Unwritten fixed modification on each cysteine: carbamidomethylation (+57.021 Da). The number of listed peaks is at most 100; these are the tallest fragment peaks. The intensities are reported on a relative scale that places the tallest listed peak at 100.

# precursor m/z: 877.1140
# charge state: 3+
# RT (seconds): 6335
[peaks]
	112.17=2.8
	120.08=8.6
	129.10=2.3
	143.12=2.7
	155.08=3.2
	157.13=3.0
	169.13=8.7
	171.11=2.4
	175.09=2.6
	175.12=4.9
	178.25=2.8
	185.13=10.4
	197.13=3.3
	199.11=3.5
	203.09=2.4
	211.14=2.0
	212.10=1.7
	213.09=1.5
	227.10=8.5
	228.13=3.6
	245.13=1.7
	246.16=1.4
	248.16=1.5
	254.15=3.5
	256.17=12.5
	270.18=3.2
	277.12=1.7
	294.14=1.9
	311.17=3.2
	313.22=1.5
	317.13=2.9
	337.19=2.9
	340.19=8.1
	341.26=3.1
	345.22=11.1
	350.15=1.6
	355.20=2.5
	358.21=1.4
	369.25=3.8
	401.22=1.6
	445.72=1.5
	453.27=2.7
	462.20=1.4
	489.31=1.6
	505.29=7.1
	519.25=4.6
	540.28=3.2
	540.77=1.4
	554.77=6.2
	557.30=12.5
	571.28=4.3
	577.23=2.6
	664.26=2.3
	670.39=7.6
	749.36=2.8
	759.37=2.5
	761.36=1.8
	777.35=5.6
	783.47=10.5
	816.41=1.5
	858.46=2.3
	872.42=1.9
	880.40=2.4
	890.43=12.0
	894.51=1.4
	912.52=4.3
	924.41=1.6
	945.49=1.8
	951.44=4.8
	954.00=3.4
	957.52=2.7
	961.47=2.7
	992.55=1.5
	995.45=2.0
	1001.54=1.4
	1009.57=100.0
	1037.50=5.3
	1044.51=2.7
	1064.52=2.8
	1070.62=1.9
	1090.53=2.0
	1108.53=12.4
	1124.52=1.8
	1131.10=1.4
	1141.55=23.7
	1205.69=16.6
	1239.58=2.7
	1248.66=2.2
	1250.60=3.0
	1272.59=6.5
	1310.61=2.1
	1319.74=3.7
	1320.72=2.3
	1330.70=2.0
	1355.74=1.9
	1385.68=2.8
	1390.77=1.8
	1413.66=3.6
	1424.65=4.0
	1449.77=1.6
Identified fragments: [(175.12, "y1"), (246.16, "y2"), (345.22, "y3"), (557.30, "y5"), (670.39, "y6"), (783.47, "y7"), (912.52, "y8"), (1009.57, "y9"), (505.29, "y9(2+)"), (1205.69, "y11"), (1319.74, "y12"), (1390.77, "y13"), (462.20, "b4"), (577.23, "b5"), (664.26, "b6"), (777.35, "b7"), (890.43, "b8"), (445.72, "b8(2+)"), (1037.50, "b9"), (519.25, "b9(2+)"), (1108.53, "b10"), (554.77, "b10(2+)"), (1239.58, "b11"), (1310.61, "b12"), (1424.65, "b13"), (761.36, "b14(2+)"), (540.28, "y5-NH3"), (894.51, "y8-H2O"), (992.55, "y9-NH3"), (872.42, "b8-H2O"), (1090.53, "b10-H2O"), (169.13, "internal PV-CO"), (175.09, "internal AM-CO"), (197.13, "internal PV"), (199.11, "internal PE-CO"), (203.09, "internal AM"), (211.14, "internal LP"), (212.10, "internal NP"), (213.09, "internal PD"), (227.10, "internal PE"), (311.17, "internal NPV"), (317.13, "internal MAN"), (340.19, "internal PEI"), (350.15, "internal FAM"), (453.27, "internal PEIL"), (120.08, "immonium F")]
Candidate peptides:
1. SMDKDSILFAMANPVPEILPDVAR (prob. 99%)
PTMs: none; Chemical formula: C116H189N29O36S2; Calculated mass: 2628.3291 Da; Bond coverage: 19 of 23; Organism: Moorella thermoacetica; Measured neutral mass: 2628.320 Da; Residues whose order the peaks leave open: S1-K4, P20-D21
Likely interfering peptide: AVGIYWLAMSGGEPFR, 2+, precursor 877.45. Ions: b2 171.11, b3 228.13, y7 749.36, y8 880.40, y9 951.44, y10 1064.52, y11 1250.60, y12 1413.66

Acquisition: Taxonomy: Moorella thermoacetica ATCC 39073. Digestion protease: trypsin. The fragmentation method was HCD, and the measurements were made on Orbitrap Fusion Lumos.